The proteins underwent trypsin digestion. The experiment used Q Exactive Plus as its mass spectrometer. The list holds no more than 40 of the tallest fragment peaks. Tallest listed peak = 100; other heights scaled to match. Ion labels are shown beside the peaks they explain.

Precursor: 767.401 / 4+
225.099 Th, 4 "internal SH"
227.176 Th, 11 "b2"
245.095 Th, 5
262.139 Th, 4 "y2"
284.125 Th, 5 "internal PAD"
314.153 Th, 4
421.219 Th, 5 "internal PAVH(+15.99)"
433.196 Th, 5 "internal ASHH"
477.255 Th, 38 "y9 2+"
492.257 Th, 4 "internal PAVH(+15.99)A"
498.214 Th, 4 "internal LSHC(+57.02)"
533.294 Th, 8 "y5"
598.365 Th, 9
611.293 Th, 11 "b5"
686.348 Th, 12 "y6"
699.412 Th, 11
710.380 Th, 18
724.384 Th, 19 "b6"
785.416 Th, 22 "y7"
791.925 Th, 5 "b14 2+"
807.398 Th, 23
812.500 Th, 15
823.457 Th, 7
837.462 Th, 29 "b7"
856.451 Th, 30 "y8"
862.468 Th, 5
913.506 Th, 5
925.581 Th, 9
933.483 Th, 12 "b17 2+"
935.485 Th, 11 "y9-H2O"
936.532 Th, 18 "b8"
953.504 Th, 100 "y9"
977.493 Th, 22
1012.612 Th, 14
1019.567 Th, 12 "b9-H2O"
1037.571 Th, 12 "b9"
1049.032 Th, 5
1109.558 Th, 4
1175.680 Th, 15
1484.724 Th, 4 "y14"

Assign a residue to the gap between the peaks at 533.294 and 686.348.
The distance between the peaks is 153.054, which fits the residue mass of histidine (H) with oxidation, 153.054.

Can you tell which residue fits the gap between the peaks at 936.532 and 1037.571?
The residue matching the gap of 101.039 is threonine (T), residue mass 101.048.

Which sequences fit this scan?
LLSHC(+57.02)LLVTLASHHPADFTPAVH(+15.99)ASLDK
Reliability: strong, 90%